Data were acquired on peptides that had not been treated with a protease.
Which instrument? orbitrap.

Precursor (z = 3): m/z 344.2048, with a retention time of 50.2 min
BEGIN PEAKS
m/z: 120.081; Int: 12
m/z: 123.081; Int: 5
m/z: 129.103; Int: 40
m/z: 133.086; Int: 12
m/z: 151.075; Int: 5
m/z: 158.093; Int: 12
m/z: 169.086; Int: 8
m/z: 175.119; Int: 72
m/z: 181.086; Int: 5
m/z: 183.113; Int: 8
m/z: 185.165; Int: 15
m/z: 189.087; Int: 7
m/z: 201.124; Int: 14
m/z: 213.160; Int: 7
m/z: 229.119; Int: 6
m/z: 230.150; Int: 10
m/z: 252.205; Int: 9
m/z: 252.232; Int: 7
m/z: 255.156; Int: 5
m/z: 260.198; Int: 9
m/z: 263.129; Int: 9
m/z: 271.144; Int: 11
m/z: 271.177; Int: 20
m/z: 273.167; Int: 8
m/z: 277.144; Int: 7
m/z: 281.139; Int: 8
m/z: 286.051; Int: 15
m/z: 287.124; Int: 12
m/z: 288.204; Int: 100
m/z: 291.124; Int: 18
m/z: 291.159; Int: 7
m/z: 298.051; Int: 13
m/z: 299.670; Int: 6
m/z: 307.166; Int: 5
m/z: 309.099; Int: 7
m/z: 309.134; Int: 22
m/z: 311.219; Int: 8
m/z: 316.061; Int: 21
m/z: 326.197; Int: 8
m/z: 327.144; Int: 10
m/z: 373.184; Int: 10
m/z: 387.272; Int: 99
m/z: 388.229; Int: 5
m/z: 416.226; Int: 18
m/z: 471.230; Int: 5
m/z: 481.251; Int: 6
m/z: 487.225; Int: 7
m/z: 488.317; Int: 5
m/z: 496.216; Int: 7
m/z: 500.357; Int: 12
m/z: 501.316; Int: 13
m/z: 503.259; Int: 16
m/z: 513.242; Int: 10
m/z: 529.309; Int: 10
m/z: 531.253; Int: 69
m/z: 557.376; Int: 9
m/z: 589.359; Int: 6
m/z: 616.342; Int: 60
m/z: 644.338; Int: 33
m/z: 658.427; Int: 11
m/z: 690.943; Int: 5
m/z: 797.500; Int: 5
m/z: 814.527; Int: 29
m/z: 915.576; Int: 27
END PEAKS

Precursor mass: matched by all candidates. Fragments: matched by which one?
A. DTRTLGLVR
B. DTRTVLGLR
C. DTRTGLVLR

Result: C, DTRTGLVLR. Ion types: b and y; matched: 8 for A, 7 for B and 11 for C.

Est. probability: 99%
Fragment ions:
- y1-NH3, 158.093
- y1, 175.119
- int LV-CO, 185.165
- a2, 189.087
- int LV, 213.160
- y2-NH3, 271.177
- y2, 288.204
- b3, 373.184
- y3, 387.272
- int TRTG, 416.226
- y4, 500.357
- a5, 503.259
- b5-H2O, 513.242
- b5, 531.253
- y5, 557.376
- a6, 616.342
- b6, 644.338
- y6, 658.427
- y7-NH3, 797.500
- y7, 814.527
- y8, 915.576